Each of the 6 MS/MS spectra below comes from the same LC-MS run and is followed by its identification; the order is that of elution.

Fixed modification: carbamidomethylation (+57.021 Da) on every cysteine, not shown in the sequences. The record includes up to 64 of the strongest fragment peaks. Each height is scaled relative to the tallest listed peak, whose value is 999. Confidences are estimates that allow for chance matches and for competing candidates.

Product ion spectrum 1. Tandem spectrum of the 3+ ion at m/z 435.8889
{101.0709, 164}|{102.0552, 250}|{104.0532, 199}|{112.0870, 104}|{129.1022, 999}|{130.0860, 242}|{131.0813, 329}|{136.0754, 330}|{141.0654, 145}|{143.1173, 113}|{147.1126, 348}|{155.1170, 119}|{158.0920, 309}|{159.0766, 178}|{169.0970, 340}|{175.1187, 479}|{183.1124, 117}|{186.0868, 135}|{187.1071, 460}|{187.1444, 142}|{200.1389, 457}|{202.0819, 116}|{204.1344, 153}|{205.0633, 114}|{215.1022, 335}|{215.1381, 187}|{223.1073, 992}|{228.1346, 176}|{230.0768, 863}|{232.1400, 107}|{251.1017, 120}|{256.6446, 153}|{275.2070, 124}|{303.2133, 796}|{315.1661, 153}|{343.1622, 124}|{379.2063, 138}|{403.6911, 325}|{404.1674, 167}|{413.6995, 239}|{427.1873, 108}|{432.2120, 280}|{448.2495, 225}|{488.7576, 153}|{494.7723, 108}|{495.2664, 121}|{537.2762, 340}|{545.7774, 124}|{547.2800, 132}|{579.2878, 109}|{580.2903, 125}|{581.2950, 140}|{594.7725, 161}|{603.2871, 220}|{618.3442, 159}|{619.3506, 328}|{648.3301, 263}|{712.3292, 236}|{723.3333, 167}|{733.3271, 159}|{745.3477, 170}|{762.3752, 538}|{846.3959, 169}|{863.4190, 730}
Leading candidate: VDNLTNTEDKR at M+1 (prob. 0.99)
Annotated peaks:
{101.0709, 164} <unknown>|{102.0552, 250} <imm E>|{104.0532, 199} <unknown>|{112.0870, 104} <imm R-NH3>|{129.1022, 999} <unknown>|{130.0860, 242} <unknown>|{131.0813, 329} <unknown>|{136.0754, 330} <unknown>|{141.0654, 145} <unknown>|{143.1173, 113} <unknown>|{147.1126, 348} <unknown>|{155.1170, 119} <unknown>|{158.0920, 309} <y1-NH3>|{159.0766, 178} <unknown>|{169.0970, 340} <unknown>|{175.1187, 479} <y1>|{183.1124, 117} <unknown>|{186.0868, 135} <unknown>|{187.1071, 460} <a2>|{187.1444, 142} <unknown>|{200.1389, 457} <unknown>|{202.0819, 116} <unknown>|{204.1344, 153} <unknown>|{205.0633, 114} <unknown>|{215.1022, 335} <b2>|{215.1381, 187} <unknown>|{223.1073, 992} <unknown>|{228.1346, 176} <unknown>|{230.0768, 863} <unknown>|{232.1400, 107} <unknown>|{251.1017, 120} <unknown>|{256.6446, 153} <unknown>|{275.2070, 124} <unknown>|{303.2133, 796} <y2>|{315.1661, 153} <unknown>|{343.1622, 124} <int(DNL)>|{379.2063, 138} <unknown>|{403.6911, 325} <unknown>|{404.1674, 167} <unknown>|{413.6995, 239} <unknown>|{427.1873, 108} <unknown>|{432.2120, 280} <y7++>|{448.2495, 225} <unknown>|{488.7576, 153} <y8++>|{494.7723, 108} <unknown>|{495.2664, 121} <unknown>|{537.2762, 340} <unknown>|{545.7774, 124} <y9++>|{547.2800, 132} <y4>|{579.2878, 109} <unknown>|{580.2903, 125} <unknown>|{581.2950, 140} <unknown>|{594.7725, 161} <y10-NH3++>|{603.2871, 220} <y10++>|{618.3442, 159} <unknown>|{619.3506, 328} <unknown>|{648.3301, 263} <y5>|{712.3292, 236} <unknown>|{723.3333, 167} <unknown>|{733.3271, 159} <unknown>|{745.3477, 170} <y6-NH3>|{762.3752, 538} <y6>|{846.3959, 169} <y7-NH3>|{863.4190, 730} <y7>

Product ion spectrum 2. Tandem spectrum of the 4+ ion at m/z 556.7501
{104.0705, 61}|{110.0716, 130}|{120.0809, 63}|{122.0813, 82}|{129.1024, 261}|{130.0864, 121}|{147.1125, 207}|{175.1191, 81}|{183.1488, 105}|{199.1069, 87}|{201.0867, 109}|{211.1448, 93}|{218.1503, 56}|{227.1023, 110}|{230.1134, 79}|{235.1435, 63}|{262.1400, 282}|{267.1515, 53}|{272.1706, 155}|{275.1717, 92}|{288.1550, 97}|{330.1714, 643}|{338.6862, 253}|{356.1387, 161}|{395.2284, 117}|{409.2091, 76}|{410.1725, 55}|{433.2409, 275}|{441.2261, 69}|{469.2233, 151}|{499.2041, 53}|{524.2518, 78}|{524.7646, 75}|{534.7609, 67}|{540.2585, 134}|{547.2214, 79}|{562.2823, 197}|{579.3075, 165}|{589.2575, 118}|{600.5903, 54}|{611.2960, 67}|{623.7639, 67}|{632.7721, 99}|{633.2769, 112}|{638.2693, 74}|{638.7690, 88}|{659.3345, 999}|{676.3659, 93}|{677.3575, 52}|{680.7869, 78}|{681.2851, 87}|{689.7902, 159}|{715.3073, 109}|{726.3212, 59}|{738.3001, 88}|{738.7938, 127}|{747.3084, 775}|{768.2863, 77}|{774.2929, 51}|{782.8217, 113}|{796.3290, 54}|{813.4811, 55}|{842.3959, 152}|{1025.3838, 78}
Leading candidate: M(+15.99)AHIAAN(+0.98)GEHQSNDAPESAGAK at M+1 (prob. 0.90)
Annotated peaks:
{104.0705, 61} <unknown>|{110.0716, 130} <imm H>|{120.0809, 63} <unknown>|{122.0813, 82} <unknown>|{129.1024, 261} <y1-H2O>|{130.0864, 121} <y1-NH3>|{147.1125, 207} <y1>|{175.1191, 81} <unknown>|{183.1488, 105} <unknown>|{199.1069, 87} <int(PE-CO)>|{201.0867, 109} <unknown>|{211.1448, 93} <unknown>|{218.1503, 56} <y2>|{227.1023, 110} <int(PE)>|{230.1134, 79} <unknown>|{235.1435, 63} <unknown>|{262.1400, 282} <unknown>|{267.1515, 53} <unknown>|{272.1706, 155} <unknown>|{275.1717, 92} <y3>|{288.1550, 97} <unknown>|{330.1714, 643} <y7++>|{338.6862, 253} <unknown>|{356.1387, 161} <b3>|{395.2284, 117} <unknown>|{409.2091, 76} <unknown>|{410.1725, 55} <unknown>|{433.2409, 275} <y5>|{441.2261, 69} <a4>|{469.2233, 151} <b4>|{499.2041, 53} <unknown>|{524.2518, 78} <unknown>|{524.7646, 75} <unknown>|{534.7609, 67} <unknown>|{540.2585, 134} <b5>|{547.2214, 79} <unknown>|{562.2823, 197} <y6>|{579.3075, 165} <unknown>|{589.2575, 118} <b11++>|{600.5903, 54} <unknown>|{611.2960, 67} <b6>|{623.7639, 67} <b12-H2O++>|{632.7721, 99} <b12++>|{633.2769, 112} <b12++ M+1>|{638.2693, 74} <unknown>|{638.7690, 88} <unknown>|{659.3345, 999} <y7>|{676.3659, 93} <unknown>|{677.3575, 52} <unknown>|{680.7869, 78} <b13-H2O++>|{681.2851, 87} <b13-NH3++>|{689.7902, 159} <b13++>|{715.3073, 109} <unknown>|{726.3212, 59} <b7>|{738.3001, 88} <b14-H2O++>|{738.7938, 127} <b14-NH3++>|{747.3084, 775} <b14++>|{768.2863, 77} <unknown>|{774.2929, 51} <unknown>|{782.8217, 113} <b15++>|{796.3290, 54} <unknown>|{813.4811, 55} <unknown>|{842.3959, 152} <unknown>|{1025.3838, 78} <unknown>

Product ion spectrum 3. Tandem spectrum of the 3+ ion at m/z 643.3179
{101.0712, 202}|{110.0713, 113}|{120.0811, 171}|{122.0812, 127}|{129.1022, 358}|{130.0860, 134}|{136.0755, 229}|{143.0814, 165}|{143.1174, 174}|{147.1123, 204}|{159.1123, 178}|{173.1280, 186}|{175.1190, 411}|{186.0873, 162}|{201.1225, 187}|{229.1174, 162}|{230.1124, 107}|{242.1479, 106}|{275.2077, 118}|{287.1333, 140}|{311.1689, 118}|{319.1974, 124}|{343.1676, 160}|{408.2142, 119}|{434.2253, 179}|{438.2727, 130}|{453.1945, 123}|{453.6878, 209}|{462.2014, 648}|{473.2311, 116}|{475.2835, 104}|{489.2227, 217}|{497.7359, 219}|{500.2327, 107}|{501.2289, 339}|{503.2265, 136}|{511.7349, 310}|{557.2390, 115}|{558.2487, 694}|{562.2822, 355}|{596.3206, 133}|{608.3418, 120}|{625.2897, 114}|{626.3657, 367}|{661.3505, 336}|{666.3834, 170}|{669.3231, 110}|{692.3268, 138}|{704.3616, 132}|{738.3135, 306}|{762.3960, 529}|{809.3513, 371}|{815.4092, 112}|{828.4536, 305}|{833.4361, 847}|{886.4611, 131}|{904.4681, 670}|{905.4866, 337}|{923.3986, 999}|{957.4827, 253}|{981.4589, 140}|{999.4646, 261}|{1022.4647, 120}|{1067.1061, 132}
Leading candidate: TGQAHDGAANVAATVQDTAK at M+2 (prob. 0.99)
Annotated peaks:
{101.0712, 202} <imm Q>|{110.0713, 113} <imm H>|{120.0811, 171} <unknown>|{122.0812, 127} <unknown>|{129.1022, 358} <y1-H2O>|{130.0860, 134} <y1-NH3>|{136.0755, 229} <unknown>|{143.0814, 165} <int(AA)>|{143.1174, 174} <unknown>|{147.1123, 204} <y1>|{159.1123, 178} <unknown>|{173.1280, 186} <unknown>|{175.1190, 411} <unknown>|{186.0873, 162} <int(GQ)>|{201.1225, 187} <y2-NH3>|{229.1174, 162} <unknown>|{230.1124, 107} <unknown>|{242.1479, 106} <int(VAA)>|{275.2077, 118} <unknown>|{287.1333, 140} <b3>|{311.1689, 118} <unknown>|{319.1974, 124} <y3>|{343.1676, 160} <unknown>|{408.2142, 119} <y8-H2O++>|{434.2253, 179} <y4>|{438.2727, 130} <unknown>|{453.1945, 123} <b10-H2O++>|{453.6878, 209} <b10-NH3++>|{462.2014, 648} <b10++>|{473.2311, 116} <unknown>|{475.2835, 104} <unknown>|{489.2227, 217} <unknown>|{497.7359, 219} <unknown>|{500.2327, 107} <unknown>|{501.2289, 339} <unknown>|{503.2265, 136} <b11-NH3++>|{511.7349, 310} <b11++>|{557.2390, 115} <unknown>|{558.2487, 694} <unknown>|{562.2822, 355} <y5>|{596.3206, 133} <unknown>|{608.3418, 120} <unknown>|{625.2897, 114} <unknown>|{626.3657, 367} <unknown>|{661.3505, 336} <y6>|{666.3834, 170} <unknown>|{669.3231, 110} <unknown>|{692.3268, 138} <unknown>|{704.3616, 132} <unknown>|{738.3135, 306} <b8>|{762.3960, 529} <y7>|{809.3513, 371} <b9>|{815.4092, 112} <unknown>|{828.4536, 305} <unknown>|{833.4361, 847} <y8>|{886.4611, 131} <y9-H2O>|{904.4681, 670} <y9>|{905.4866, 337} <unknown>|{923.3986, 999} <b10>|{957.4827, 253} <unknown>|{981.4589, 140} <unknown>|{999.4646, 261} <unknown>|{1022.4647, 120} <b11>|{1067.1061, 132} <unknown>

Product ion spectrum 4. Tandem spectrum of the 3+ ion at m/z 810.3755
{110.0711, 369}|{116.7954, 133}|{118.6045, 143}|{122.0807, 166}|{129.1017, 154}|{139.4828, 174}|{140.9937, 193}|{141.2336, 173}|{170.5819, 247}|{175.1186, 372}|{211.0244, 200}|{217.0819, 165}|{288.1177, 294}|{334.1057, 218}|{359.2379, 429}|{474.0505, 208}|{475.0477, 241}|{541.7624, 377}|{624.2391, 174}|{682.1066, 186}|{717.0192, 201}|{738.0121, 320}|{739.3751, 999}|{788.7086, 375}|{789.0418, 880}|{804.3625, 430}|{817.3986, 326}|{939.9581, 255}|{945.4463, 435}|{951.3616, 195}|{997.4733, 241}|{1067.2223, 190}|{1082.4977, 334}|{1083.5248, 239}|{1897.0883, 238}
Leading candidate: SEAM(+15.99)DGTKDPAQVHQDEVDALR at M+1 (prob. 0.90)
Annotated peaks:
{110.0711, 369} <imm H>|{116.7954, 133} <unknown>|{118.6045, 143} <unknown>|{122.0807, 166} <unknown>|{129.1017, 154} <unknown>|{139.4828, 174} <unknown>|{140.9937, 193} <unknown>|{141.2336, 173} <unknown>|{170.5819, 247} <unknown>|{175.1186, 372} <y1>|{211.0244, 200} <unknown>|{217.0819, 165} <b2>|{288.1177, 294} <b3>|{334.1057, 218} <int(AM(+15.99)D)>|{359.2379, 429} <y3>|{474.0505, 208} <unknown>|{475.0477, 241} <unknown>|{541.7624, 377} <y9++>|{624.2391, 174} <unknown>|{682.1066, 186} <unknown>|{717.0192, 201} <unknown>|{738.0121, 320} <y20+++>|{739.3751, 999} <y13++>|{788.7086, 375} <unknown>|{789.0418, 880} <unknown>|{804.3625, 430} <precursor-NH3+++>|{817.3986, 326} <y7>|{939.9581, 255} <y17++>|{945.4463, 435} <y8>|{951.3616, 195} <b9>|{997.4733, 241} <y18++>|{1067.2223, 190} <unknown>|{1082.4977, 334} <y9>|{1083.5248, 239} <unknown>|{1897.0883, 238} <unknown>

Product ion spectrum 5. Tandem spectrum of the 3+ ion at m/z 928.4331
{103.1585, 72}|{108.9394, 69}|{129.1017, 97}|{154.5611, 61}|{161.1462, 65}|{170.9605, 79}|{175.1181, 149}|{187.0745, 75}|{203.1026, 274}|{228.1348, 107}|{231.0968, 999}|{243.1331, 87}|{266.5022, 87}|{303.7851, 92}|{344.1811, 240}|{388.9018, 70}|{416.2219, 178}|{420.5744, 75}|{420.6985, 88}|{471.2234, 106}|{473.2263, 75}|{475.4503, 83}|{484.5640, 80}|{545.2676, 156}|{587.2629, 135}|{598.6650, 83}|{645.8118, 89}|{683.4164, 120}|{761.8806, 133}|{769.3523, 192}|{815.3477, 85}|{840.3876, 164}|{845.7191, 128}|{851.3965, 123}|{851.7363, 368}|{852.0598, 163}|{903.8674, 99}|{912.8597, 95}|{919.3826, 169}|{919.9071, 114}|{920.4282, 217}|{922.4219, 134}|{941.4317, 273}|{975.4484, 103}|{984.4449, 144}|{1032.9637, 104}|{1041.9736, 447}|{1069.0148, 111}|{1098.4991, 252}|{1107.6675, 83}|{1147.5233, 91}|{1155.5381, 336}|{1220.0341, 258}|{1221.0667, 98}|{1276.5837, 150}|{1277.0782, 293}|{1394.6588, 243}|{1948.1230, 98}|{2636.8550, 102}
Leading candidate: TELENLDESNDKPNEITASHEGSPR at M+1 (prob. 0.99)
Annotated peaks:
{103.1585, 72} <unknown>|{108.9394, 69} <unknown>|{129.1017, 97} <unknown>|{154.5611, 61} <unknown>|{161.1462, 65} <unknown>|{170.9605, 79} <unknown>|{175.1181, 149} <y1>|{187.0745, 75} <unknown>|{203.1026, 274} <a2>|{228.1348, 107} <int(NL)>|{231.0968, 999} <b2>|{243.1331, 87} <int(EL)>|{266.5022, 87} <unknown>|{303.7851, 92} <unknown>|{344.1811, 240} <b3>|{388.9018, 70} <unknown>|{416.2219, 178} <y4>|{420.5744, 75} <unknown>|{420.6985, 88} <y8++>|{471.2234, 106} <y9++>|{473.2263, 75} <b4>|{475.4503, 83} <unknown>|{484.5640, 80} <unknown>|{545.2676, 156} <y5>|{587.2629, 135} <b5>|{598.6650, 83} <unknown>|{645.8118, 89} <unknown>|{683.4164, 120} <unknown>|{761.8806, 133} <y14++>|{769.3523, 192} <y7>|{815.3477, 85} <unknown>|{840.3876, 164} <y8>|{845.7191, 128} <unknown>|{851.3965, 123} <y23+++>|{851.7363, 368} <y23+++ M+1>|{852.0598, 163} <unknown>|{903.8674, 99} <unknown>|{912.8597, 95} <unknown>|{919.3826, 169} <unknown>|{919.9071, 114} <unknown>|{920.4282, 217} <unknown>|{922.4219, 134} <precursor-NH3+++>|{941.4317, 273} <y9>|{975.4484, 103} <y18-H2O++>|{984.4449, 144} <y18++>|{1032.9637, 104} <y19-H2O++>|{1041.9736, 447} <y19++>|{1069.0148, 111} <unknown>|{1098.4991, 252} <y20++>|{1107.6675, 83} <unknown>|{1147.5233, 91} <unknown>|{1155.5381, 336} <y21++>|{1220.0341, 258} <y22++>|{1221.0667, 98} <unknown>|{1276.5837, 150} <y23++>|{1277.0782, 293} <y23++ M+1>|{1394.6588, 243} <y13>|{1948.1230, 98} <unknown>|{2636.8550, 102} <unknown>

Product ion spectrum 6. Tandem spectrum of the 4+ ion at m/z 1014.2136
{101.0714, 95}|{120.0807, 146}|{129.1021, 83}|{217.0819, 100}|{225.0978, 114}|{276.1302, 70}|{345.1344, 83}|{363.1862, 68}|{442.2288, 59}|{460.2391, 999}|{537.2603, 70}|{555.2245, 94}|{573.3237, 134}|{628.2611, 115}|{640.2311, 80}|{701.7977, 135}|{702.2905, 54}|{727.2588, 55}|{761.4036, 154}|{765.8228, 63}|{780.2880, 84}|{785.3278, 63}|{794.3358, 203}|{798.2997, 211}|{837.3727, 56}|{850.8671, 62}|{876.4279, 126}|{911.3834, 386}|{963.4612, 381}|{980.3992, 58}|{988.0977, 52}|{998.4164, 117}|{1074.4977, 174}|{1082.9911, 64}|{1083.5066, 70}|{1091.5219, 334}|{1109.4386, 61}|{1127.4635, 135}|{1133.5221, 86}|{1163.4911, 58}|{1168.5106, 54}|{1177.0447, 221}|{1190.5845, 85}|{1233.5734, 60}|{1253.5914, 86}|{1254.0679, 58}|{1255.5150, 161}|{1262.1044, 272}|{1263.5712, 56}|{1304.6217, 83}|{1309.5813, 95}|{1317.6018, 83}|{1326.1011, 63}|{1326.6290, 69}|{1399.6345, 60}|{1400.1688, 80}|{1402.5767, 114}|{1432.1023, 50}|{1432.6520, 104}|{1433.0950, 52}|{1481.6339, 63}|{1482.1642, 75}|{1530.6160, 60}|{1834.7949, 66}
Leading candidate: SHGQDDSALSEQFQGLSTSDKPSSQMNVQSDSTLPSEK at M+1 (prob. 0.99)
Annotated peaks:
{101.0714, 95} <imm Q>|{120.0807, 146} <imm F>|{129.1021, 83} <y1-H2O>|{217.0819, 100} <int(SE)>|{225.0978, 114} <b2>|{276.1302, 70} <unknown>|{345.1344, 83} <unknown>|{363.1862, 68} <y3>|{442.2288, 59} <y4-H2O>|{460.2391, 999} <y4>|{537.2603, 70} <y10-H2O++>|{555.2245, 94} <b11-H2O++>|{573.3237, 134} <y5>|{628.2611, 115} <b12++>|{640.2311, 80} <b6>|{701.7977, 135} <b13++>|{702.2905, 54} <unknown>|{727.2588, 55} <b7>|{761.4036, 154} <y7>|{765.8228, 63} <b14++>|{780.2880, 84} <b8-H2O>|{785.3278, 63} <b15-H2O++>|{794.3358, 203} <b15++>|{798.2997, 211} <b8>|{837.3727, 56} <unknown>|{850.8671, 62} <b16++>|{876.4279, 126} <y8>|{911.3834, 386} <b9>|{963.4612, 381} <y9>|{980.3992, 58} <b10-H2O>|{988.0977, 52} <b28+++>|{998.4164, 117} <b10>|{1074.4977, 174} <y10-NH3>|{1082.9911, 64} <y20++>|{1083.5066, 70} <unknown>|{1091.5219, 334} <y10>|{1109.4386, 61} <b11-H2O>|{1127.4635, 135} <b11>|{1133.5221, 86} <y21++>|{1163.4911, 58} <unknown>|{1168.5106, 54} <y22-NH3++>|{1177.0447, 221} <y22++>|{1190.5845, 85} <y11>|{1233.5734, 60} <y23++>|{1253.5914, 86} <y24-NH3++>|{1254.0679, 58} <unknown>|{1255.5150, 161} <b12>|{1262.1044, 272} <y24++>|{1263.5712, 56} <unknown>|{1304.6217, 83} <y12>|{1309.5813, 95} <b25++>|{1317.6018, 83} <y25-NH3++>|{1326.1011, 63} <y25++>|{1326.6290, 69} <unknown>|{1399.6345, 60} <y26++>|{1400.1688, 80} <unknown>|{1402.5767, 114} <b13>|{1432.1023, 50} <b27++>|{1432.6520, 104} <unknown>|{1433.0950, 52} <unknown>|{1481.6339, 63} <b28++>|{1482.1642, 75} <unknown>|{1530.6160, 60} <b14>|{1834.7949, 66} <unknown>

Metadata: The sample material stems from Marchantia polymorpha. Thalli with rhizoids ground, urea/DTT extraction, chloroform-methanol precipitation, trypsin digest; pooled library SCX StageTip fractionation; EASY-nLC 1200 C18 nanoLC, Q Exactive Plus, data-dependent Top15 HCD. The digestion used trypsin. Note that the data were acquired on Q Exactive Plus with HCD fragmentation.